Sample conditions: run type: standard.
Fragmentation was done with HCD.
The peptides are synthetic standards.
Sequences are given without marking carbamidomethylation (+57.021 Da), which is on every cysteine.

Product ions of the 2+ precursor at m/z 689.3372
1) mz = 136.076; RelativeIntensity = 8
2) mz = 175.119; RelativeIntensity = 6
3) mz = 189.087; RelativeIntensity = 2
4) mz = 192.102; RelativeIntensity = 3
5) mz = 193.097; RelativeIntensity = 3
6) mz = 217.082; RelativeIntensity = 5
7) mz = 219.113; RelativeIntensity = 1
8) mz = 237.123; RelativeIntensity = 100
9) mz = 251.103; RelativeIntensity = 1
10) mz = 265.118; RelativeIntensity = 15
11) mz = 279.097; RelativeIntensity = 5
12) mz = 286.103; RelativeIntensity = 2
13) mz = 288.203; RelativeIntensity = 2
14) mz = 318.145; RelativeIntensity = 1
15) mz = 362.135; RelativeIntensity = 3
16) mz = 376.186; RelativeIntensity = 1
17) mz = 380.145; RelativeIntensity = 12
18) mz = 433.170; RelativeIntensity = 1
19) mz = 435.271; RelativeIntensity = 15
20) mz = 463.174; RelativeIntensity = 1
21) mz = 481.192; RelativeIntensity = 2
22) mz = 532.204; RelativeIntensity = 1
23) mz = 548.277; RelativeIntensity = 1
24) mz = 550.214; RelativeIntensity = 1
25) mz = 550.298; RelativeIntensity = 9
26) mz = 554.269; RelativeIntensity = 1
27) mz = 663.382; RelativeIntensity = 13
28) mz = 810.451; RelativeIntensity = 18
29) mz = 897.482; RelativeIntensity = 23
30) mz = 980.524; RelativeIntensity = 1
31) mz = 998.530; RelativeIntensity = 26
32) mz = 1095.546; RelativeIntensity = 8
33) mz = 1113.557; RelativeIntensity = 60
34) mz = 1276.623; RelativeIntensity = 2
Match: TYDTSFLDFLR
Match confidence: 99%
Chemical formula: C64H92N14O20 | Explained intensity: 96% | Bonds covered: 10 of 10
Peaks accounted for: y1 175.119 | y2 288.203 | y3 435.271 | y4 550.298 | y5 663.382 | y6 810.451 | y7 897.482 | y8 998.530 | y9 1113.557 | y10 1276.623 | b2 265.118 | b3 380.145 | b4 481.192 | y8-H2O 980.524 | y9-H2O 1095.546 | y9-H2O^2 548.277 | b3-H2O 362.135 | b5-H2O 550.214 | a2 237.123 | int. TS 189.087 | int. DT 217.082 | int. YD-CO 251.103 | int. YD 279.097 | int. FLD 376.186 | imm Y 136.076